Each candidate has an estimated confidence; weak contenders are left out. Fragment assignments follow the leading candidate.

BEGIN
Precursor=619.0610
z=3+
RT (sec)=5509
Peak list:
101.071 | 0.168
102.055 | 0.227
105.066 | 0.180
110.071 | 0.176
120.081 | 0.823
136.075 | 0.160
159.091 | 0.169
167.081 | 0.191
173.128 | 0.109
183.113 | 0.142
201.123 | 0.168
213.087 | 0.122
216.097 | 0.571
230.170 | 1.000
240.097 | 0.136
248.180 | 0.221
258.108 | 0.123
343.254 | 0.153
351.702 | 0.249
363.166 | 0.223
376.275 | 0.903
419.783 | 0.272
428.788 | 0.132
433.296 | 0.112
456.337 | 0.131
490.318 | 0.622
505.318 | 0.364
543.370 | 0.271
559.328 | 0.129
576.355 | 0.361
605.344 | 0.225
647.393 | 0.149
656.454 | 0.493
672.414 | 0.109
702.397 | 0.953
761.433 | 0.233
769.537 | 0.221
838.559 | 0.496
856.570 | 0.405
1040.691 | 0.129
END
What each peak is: 376.275 = y1 +K(+229.16) | 490.318 = y2 +N | 605.344 = y3 +D | 702.397 = y4 +P | 351.702 = y4^2 | 343.254 = b1 +(+229.16)-L | 456.337 = b2 +L | 543.370 = b3 +S | 656.454 = b4 +L | 769.537 = b5 +I | 856.570 = b6 +S | 1040.691 = b8 +IA | 838.559 = b6-H2O | 173.128 = int(LS-CO) | 183.113 = int(LS-H2O) | 201.123 = int(LS) | 213.087 = int(PD) | 230.170 = whole tag
Peptide call: (+229.16)-LLSLISIALPDNK(+229.16) (very strong, 99%)
Error: +0.9 ppm; Matched intensity: 57%; Cleavages seen: 11 of 12; Species: Oreochromis niloticus; Order not shown by the fragments: I7-A8

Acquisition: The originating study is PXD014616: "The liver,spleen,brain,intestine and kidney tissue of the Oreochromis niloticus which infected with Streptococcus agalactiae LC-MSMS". The sample was obtained from Oreochromis niloticus niloticus. Recorded for this sample: fraction: 10. The sample was digested using trypsin. For these measurements the instrument was Q Exactive and fragmentation was done by HCD.